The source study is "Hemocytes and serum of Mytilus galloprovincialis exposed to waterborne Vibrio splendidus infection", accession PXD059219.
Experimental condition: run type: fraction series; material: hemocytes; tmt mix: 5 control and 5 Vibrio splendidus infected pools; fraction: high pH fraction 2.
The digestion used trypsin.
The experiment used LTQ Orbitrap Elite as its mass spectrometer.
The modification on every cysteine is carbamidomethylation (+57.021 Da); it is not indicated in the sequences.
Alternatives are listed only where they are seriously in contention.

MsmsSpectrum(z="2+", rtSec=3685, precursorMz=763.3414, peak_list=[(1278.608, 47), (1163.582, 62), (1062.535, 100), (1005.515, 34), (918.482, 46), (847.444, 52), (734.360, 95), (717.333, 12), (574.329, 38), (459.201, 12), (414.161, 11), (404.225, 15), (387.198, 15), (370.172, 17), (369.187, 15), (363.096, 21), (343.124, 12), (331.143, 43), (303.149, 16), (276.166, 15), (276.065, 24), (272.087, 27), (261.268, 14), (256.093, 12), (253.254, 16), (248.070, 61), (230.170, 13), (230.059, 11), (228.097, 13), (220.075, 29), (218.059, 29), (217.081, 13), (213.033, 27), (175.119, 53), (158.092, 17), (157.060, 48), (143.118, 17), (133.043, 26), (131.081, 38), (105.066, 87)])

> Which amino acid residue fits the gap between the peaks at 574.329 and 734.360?
The residue mass of cysteine (C) with carbamidomethylation is 160.031, which matches the gap of 160.031.

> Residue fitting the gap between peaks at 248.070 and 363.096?
Subtraction gives 115.026, which matches the residue mass of aspartate (D) (115.027).

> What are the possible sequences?
- SCDTGSAICGIQTR (prob. 99%)

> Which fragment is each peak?
175.119 = y1; 276.166 = y2; 404.225 = y3; 574.329 = y5; 734.360 = y6; 847.444 = y7; 918.482 = y8; 1005.515 = y9; 1062.535 = y10; 1163.582 = y11; 1278.608 = y12; 248.070 = b2; 363.096 = b3; 158.092 = y1-17; 387.198 = y3-17; 717.333 = y6-17; 230.059 = b2-18; 220.075 = a2; 217.081 = internal DT; 218.059 = internal CG; 276.065 = internal CD; 331.143 = internal ICG; 459.201 = internal CGIQ; 133.043 = imm C(cam)

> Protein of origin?
Vitelline membrane outer layer 1-like protein (MGAL_10B064031, A0A8B6E1P9), residues 176 to 189.

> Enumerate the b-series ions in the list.
b2 and b3.

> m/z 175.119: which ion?
The annotation at m/z 175.119 is y1, which stands for the last residue (R), charge 1+.

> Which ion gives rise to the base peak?
m/z 1062.535 is assigned as y10, that is, the last 10 residues (GSAICGIQTR), charge 1+.